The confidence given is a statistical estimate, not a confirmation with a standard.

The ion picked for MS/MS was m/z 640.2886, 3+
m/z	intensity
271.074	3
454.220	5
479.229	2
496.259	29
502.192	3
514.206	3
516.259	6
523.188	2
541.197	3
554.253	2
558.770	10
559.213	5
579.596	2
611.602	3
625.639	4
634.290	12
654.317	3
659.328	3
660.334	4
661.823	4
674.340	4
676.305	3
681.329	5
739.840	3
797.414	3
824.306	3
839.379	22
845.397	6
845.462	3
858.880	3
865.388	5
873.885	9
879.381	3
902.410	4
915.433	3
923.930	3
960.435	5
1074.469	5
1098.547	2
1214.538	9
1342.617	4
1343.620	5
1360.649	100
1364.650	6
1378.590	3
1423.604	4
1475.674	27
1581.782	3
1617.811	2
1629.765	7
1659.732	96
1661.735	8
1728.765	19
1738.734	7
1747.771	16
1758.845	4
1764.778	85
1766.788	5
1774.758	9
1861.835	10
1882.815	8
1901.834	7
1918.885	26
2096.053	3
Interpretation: GPSW[Oxidation]DPFRDWYPHSR
Match confidence: 0.75
Other possibilities: something unlisted (confidence 0.25)
Neutral mass: 1917.844 Da
Annotated peaks:
496.259 y4
659.328 y5
845.397 y6
960.435 y7
558.770 y8(2+)
1360.649 y10
1475.674 y11
839.379 y12(2+)
1764.778 y13
1861.835 y14
559.213 b5
1074.469 b9
1423.604 b11
479.229 y4-NH3
1343.620 y10-NH3
1659.732 y12-H2O
1747.771 y13-NH3
873.885 y13-H2O(2+)
541.197 b5-H2O
634.290 p-H2O(3+)
502.192 int PSW[Oxidation]D
516.259 int DPFR

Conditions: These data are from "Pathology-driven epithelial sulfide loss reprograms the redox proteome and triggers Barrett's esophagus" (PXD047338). The sample was taken from Homo sapiens. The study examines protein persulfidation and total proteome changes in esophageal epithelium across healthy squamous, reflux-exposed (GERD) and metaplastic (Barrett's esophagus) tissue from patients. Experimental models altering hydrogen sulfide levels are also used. Protein digestion was performed with trypsin. Spectrometer: timsTOF Pro 2.